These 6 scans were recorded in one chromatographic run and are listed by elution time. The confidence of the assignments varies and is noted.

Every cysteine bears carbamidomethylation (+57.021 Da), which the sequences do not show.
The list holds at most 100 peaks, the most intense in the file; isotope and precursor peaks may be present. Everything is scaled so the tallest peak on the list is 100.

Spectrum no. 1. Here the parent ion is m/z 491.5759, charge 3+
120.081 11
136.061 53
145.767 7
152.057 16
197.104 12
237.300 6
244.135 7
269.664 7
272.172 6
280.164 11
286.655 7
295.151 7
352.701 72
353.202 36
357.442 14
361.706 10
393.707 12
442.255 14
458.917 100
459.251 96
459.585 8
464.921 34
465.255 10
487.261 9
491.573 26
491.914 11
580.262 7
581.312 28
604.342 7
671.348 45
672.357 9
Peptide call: GRPARPS(+79.97)PSPTGGR
Reliability: fairly confident, 90%
Chemical formula: C57H98N23O21P | Intensity explained: 65%
Assigned peaks: 458.917 [precursor-H3PO4+++] | 459.251 [precursor-H3PO4+++ 13C] | 352.701 [b7-H3PO4++] | 671.348 [y7] | 353.202 [b7-H3PO4++ 13C] | 581.312 [y12-H3PO4++] | 491.573 [precursor+++] | 197.104 [b2-NH3] | 672.357 [y7 13C] | 487.261 [y5] | 459.585 [precursor-H3PO4+++ 13C2] | 269.664 [b5++] | 244.135 [y5++]

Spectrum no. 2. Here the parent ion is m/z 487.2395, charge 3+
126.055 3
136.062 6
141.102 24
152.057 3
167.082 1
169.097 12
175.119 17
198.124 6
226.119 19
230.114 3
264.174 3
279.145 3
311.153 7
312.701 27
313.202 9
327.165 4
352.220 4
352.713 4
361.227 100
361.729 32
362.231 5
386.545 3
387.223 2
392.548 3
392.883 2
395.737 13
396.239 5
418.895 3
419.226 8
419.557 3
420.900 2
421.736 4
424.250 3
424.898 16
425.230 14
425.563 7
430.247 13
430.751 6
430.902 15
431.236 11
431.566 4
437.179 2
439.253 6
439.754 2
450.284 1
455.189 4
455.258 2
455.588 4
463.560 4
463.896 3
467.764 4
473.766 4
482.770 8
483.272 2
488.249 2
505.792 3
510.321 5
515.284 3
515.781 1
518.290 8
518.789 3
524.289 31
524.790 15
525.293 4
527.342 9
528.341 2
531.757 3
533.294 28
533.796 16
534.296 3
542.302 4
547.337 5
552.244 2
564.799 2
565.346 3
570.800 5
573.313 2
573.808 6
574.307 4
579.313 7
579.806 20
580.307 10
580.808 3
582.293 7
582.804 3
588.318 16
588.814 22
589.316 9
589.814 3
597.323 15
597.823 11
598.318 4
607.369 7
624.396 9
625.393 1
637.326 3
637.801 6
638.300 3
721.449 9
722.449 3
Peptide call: APQTSSS(+79.97)PPPVRR
Reliability: fairly confident, 95%
Chemical formula: C58H99N20O22P | Intensity explained: 55%
Assigned peaks: 361.227 [y6++] | 361.729 [y6++ 13C] | 533.294 [y10-H3PO4++] | 312.701 [y5++] | 141.102 [a2] | 226.119 [int(PQ)] | 175.119 [y1] | 533.796 [y10-H3PO4++ 13C] | 597.323 [y11-H3PO4++] | 395.737 [y7-H3PO4++] | 169.097 [b2] | 597.823 [y11-H3PO4++ 13C] | 624.396 [y5] | 721.449 [y6] | 527.342 [y4] | 313.202 [y5++ 13C] | 482.770 [y9-H3PO4++] | 607.369 [y5-NH3] | 198.124 [int(PQ-CO)] | 439.253 [y8-H3PO4++] | 637.801 [y11-NH3++] | 362.231 [y6++ 13C2] | 396.239 [y7-H3PO4++ 13C] | 510.321 [y4-NH3] | 547.337 [int(PPPVR)] | 463.560 [y12+++] | 352.713 [y6-NH3++] | 327.165 [int(PQT)] | 534.296 [y10-H3PO4++ 13C2] | 463.896 [y12+++ 13C] | 279.145 [b3-H2O] | 264.174 [y4++] | 638.300 [y11-NH3++ 13C] | 531.757 [y9++] | 722.449 [y6 13C] | 230.114 [int(QT)] | 439.754 [y8-H3PO4++ 13C] | 483.272 [y9-H3PO4++ 13C] | 528.341 [y4 13C] | 450.284 [int(PPVR)]

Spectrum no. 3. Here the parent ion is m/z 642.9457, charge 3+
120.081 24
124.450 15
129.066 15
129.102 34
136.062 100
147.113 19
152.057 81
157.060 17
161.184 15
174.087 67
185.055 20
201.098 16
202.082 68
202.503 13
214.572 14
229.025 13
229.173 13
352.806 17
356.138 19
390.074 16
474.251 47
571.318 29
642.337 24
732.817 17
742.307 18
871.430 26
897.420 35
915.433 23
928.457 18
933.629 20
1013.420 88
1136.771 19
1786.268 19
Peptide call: NSNFSVQHPSSTS(+79.97)PTEK
Reliability: leaning, 65%
Lower-ranked matches: NSNFSVQHPSST(+79.97)SPTEK (doubtful, 10%); NSNFSVQHPSS(+79.97)TSPTEK (doubtful, 10%)
The fragments leave the site open.
Assigned peaks for the leading candidate: 1013.420 [y9] | 202.082 [b2] | 174.087 [a2] | 474.251 [y4] | 129.102 [y1-H2O] | 120.081 [Imm-F] | 915.433 [y9-H3PO4] | 185.055 [b2-NH3] | 147.113 [y1] | 742.307 [y6] | 732.817 [y13++]

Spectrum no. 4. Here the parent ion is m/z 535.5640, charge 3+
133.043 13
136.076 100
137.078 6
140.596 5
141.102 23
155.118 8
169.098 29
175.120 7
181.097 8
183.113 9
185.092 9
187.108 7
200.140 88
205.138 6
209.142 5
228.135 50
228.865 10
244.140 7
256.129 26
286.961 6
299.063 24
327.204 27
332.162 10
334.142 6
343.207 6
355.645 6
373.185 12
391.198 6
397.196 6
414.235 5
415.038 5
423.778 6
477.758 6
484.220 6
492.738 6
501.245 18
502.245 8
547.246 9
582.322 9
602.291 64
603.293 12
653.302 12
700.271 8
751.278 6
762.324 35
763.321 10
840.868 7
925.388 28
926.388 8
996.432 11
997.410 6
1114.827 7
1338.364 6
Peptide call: NLVSPAYCTQES(+79.97)R
Reliability: fairly confident, 95%
Lower-ranked matches: NLVSPAYCT(+79.97)QESR (doubtful, 5%)
The fragments leave the site open.
Chemical formula: C63H102N19O26PS | Intensity explained: 78%
Assigned peaks for the leading candidate: 136.076 [Imm-Y] | 200.140 [a2] | 602.291 [y5-H3PO4] | 228.135 [b2] | 762.324 [y6-H3PO4] | 169.098 [int(PA)] | 925.388 [y7-H3PO4] | 327.204 [b3] | 256.129 [int(SPA)] | 141.102 [int(PA-CO)] | 501.245 [y4-H3PO4] | 133.043 [Imm-C(cam)] | 603.293 [y5-H3PO4 13C] | 373.185 [y3-H3PO4] | 996.432 [y8-H3PO4] | 332.162 [int(PAY)] | 763.321 [y6-H3PO4 13C] | 185.092 [int(SP)] | 547.246 [y9-H3PO4++] | 582.322 [b6] | 700.271 [y5] | 926.388 [y7-H3PO4 13C] | 502.245 [y4-H3PO4 13C] | 175.120 [y1] | 187.108 [int(VS)] | 244.140 [y2-H3PO4] | 137.078 [Imm-Y 13C] | 414.235 [b4]

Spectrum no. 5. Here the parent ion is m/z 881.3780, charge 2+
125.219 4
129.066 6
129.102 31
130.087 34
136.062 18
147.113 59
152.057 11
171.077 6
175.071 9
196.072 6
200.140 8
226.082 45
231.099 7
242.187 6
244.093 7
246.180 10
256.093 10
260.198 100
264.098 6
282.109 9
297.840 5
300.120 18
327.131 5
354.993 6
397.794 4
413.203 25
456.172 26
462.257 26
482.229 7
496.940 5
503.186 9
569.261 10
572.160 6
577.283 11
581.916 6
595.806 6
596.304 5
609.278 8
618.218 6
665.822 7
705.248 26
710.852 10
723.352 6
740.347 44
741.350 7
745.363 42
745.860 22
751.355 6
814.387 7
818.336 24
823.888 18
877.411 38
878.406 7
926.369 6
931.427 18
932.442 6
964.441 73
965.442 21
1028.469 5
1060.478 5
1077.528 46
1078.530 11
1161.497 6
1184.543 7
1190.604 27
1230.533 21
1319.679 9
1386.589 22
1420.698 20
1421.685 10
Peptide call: SSS(+79.97)TELLSHYDSDIK
Reliability: fairly confident, 90%
Chemical formula: C71H113N18O32P | Intensity explained: 58%
Assigned peaks: 260.198 [y2] | 964.441 [y8] | 147.113 [y1] | 1077.528 [y9] | 740.347 [y6] | 745.363 [y13-H3PO4++] | 877.411 [y7] | 130.087 [y1-NH3] | 129.102 [y1-H2O] | 1190.604 [y10] | 462.257 [y4] | 745.860 [y13-H3PO4++ 13C] | 965.442 [y8 13C] | 1420.698 [y12] | 1078.530 [y9 13C] | 577.283 [y5] | 710.852 [y12++] | 175.071 [b2] | 503.186 [int(SHYD)] | 741.350 [y6 13C] | 231.099 [int(TE)] | 244.093 [b3-H3PO4] | 572.160 [b5] | 242.187 [y2-H2O] | 595.806 [y10++] | 596.304 [y10++ 13C]

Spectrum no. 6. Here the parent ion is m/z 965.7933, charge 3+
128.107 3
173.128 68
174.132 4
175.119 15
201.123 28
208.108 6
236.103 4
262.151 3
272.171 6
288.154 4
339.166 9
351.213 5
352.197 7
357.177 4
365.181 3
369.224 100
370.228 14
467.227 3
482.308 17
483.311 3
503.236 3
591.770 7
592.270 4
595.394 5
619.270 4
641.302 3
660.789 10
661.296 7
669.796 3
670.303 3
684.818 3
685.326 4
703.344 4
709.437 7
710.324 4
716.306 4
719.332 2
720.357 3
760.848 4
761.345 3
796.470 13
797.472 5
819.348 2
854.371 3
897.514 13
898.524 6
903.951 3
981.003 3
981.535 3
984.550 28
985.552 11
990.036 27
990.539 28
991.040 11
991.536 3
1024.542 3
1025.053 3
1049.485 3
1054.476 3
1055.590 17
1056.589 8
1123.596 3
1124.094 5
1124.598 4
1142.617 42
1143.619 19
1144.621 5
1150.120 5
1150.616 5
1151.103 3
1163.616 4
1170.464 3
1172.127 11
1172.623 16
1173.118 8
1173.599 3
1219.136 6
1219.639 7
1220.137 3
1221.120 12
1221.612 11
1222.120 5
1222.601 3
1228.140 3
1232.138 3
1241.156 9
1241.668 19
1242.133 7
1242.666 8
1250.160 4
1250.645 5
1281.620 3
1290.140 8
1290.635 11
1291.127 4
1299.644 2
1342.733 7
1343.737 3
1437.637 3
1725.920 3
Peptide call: TVSS(+79.97)PPTS(+79.97)PRPGSAATVSASTSNIIPPR
Reliability: fairly confident, 95%
Chemical formula: C116H197N35O47P2 | Intensity explained: 71%
Assigned peaks: 369.224 [y3] | 173.128 [a2] | 1142.617 [y11] | 990.539 [y20++ 13C] | 201.123 [b2] | 984.550 [y9] | 990.036 [y20++] | 1143.619 [y11 13C] | 1055.590 [y10] | 482.308 [y4] | 1172.623 [y24-H3PO4++ 13C] | 175.119 [y1] | 370.228 [y3 13C] | 897.514 [y8] | 796.470 [y7] | 1221.120 [y24++] | 1221.612 [y24++ 13C] | 1172.127 [y24-H3PO4++] | 991.040 [y20++ 13C2] | 985.552 [y9 13C] | 1056.589 [y10 13C] | 1173.118 [y24-H3PO4++ 13C2] | 709.437 [y6] | 352.197 [y3-NH3] | 1342.733 [y13] | 898.524 [y8 13C] | 272.171 [y2] | 351.213 [y3-H2O] | 1222.120 [y24++ 13C2] | 797.472 [y7 13C] | 595.394 [y5] | 1144.621 [y11 13C2] | 1124.094 [y23-H3PO4++ 13C] | 174.132 [a2 13C] | 1124.598 [y23-H3PO4++ 13C2] | 357.177 [b4-H3PO4] | 288.154 [b3] | 1343.737 [y13 13C] | 1123.596 [y23-H3PO4++] | 1725.920 [y18] | 1170.464 [b10] | 483.311 [y4 13C] | 991.536 [y20++ 13C3] | 1024.542 [y21-H3PO4++]

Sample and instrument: Species of origin: Homo sapiens. The sample: strain: Nalm-6; material: leukaemia cells isolated from co-culture; health: acute lymphoblastic leukaemia; medium: RPMI 1640 with 10% FBS; extract: phosphopeptides (TiO2 enrichment). Digested with trypsin. Acquisition: HCD on Q Exactive.